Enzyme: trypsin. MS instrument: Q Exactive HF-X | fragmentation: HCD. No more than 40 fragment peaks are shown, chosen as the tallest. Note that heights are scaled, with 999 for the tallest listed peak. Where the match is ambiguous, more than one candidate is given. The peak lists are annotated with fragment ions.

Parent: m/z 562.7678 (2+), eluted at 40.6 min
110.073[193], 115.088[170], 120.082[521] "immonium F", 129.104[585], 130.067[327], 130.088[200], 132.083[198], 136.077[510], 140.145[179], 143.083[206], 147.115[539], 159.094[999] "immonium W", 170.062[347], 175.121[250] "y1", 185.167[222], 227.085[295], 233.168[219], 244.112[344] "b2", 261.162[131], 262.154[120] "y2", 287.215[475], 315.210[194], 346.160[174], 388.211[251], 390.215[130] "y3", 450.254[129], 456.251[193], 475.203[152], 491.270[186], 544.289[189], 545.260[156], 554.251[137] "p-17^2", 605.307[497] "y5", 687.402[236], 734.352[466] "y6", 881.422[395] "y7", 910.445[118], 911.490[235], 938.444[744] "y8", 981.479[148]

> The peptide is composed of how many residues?
9 residues.

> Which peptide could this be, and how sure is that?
{"WGFENTQSR": "almost certain"}

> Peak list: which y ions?
y1, y2, y3, y5, y6, y7 and y8.

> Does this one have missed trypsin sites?
None.

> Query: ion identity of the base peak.
m/z 159.094 is labelled immonium W, which refers to the immonium ion of tryptophan.